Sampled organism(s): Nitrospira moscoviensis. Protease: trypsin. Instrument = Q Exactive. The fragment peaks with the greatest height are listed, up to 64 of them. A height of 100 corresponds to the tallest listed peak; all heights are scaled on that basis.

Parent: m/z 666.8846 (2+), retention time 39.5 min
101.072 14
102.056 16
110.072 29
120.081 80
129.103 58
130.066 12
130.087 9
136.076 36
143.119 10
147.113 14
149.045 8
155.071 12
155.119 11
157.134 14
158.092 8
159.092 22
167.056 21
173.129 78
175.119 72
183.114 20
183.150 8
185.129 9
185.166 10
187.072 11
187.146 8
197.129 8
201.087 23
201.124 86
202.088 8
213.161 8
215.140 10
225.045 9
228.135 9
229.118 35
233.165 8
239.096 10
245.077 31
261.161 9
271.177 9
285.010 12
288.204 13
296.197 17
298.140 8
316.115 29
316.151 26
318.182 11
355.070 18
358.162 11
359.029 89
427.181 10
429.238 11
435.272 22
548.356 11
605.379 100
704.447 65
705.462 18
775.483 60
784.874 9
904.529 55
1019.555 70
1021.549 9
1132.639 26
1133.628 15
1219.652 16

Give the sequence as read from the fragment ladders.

Neutral mass 1331.755 Da (precursor m/z 666.8846, 2+).

y series, read from the C-terminus, beginning at water plus a proton (19.018):
y1 175.119: +156.101 = R
y2 288.204: +113.085 = L/I
y3 435.272: +147.068 = F
y4 548.356: +113.084 = L/I
y5 605.379: +57.023 = G
y6 704.447: +99.068 = V
y7 775.483: +71.036 = A
y8 904.529: +129.046 = E
y9 1019.555: +115.026 = D
y10 1132.639: +113.084 = L/I
Intact peptide (MH+) less the final y ion: 200.12 = a mass that would fit L/I + S, or T + V

With a proton (1.007) as the starting point, the b ladder from the N-terminus reads:
b2 201.124: +200.117 = a mass that would fit L/I + S, or T + V
b4 429.238: +228.114 = a mass that would fit D + L/I, or E + V

From these steps alone: <200.117>LDEAVGLFLR. Mass does not tell L from I, so L stands for either.

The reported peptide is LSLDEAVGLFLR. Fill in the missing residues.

200.117 = LS (calculated 200.116)
Its calculated mass is 1331.745 Da, and the precursor gives 1331.755.

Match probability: 99%
Explained peaks:
102.056 E immonium
120.081 F immonium
158.092 y1-NH3+
173.129 a2+
175.119 y1+
183.114 b2-H2O+
201.087 internal EA
201.124 b2+
228.135 internal AVG
229.118 internal LD
233.165 internal LF-CO
245.077 internal DE
261.161 internal LF
271.177 y2-NH3+
288.204 y2+
296.197 b3-H2O+
298.140 internal SLD-H2O
316.115 internal DEA
316.151 internal SLD
318.182 internal GLF
358.162 internal LDE
429.238 b4+
435.272 y3+
548.356 y4+
605.379 y5+
704.447 y6+
775.483 y7+
904.529 y8+
1019.555 y9+
1132.639 y10+